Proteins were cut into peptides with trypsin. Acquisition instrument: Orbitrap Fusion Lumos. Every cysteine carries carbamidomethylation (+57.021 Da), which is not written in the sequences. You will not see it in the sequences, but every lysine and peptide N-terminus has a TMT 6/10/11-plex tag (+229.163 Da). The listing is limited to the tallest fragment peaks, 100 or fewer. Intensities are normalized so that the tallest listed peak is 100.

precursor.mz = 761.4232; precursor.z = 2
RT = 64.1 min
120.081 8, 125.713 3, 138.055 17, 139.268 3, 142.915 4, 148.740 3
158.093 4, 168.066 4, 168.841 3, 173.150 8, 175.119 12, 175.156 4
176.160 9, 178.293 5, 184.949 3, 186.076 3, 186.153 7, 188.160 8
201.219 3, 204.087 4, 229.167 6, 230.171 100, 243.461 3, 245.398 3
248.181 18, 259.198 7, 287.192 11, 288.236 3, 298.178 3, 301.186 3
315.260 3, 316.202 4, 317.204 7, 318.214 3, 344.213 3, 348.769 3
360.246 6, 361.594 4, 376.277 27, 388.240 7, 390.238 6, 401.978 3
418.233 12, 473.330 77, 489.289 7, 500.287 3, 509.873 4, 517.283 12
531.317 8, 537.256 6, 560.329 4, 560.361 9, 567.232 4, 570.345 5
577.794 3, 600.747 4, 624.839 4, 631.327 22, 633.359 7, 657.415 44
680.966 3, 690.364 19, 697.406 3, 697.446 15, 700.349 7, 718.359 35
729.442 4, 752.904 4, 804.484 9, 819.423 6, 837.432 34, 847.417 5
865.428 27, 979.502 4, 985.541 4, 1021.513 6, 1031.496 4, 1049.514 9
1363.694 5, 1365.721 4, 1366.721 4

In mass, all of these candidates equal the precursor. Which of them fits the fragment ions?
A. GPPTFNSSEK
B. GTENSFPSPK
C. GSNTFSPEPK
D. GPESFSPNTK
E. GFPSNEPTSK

Answer: B

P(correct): 99%
Explained peaks:
120.081,Imm-F
230.171,intact tag
259.198,a1
287.192,b1
360.246,a2
376.277,y1
388.240,b2
473.330,y2
489.289,a3
517.283,b3
560.361,y3
631.327,b4
657.415,y4
690.364,a5
700.349,b5-18
718.359,b5
752.904,precursor-17^2
804.484,y5
837.432,a6
847.417,b6-18
865.428,b6
1021.513,a8
1031.496,b8-18
1049.514,b8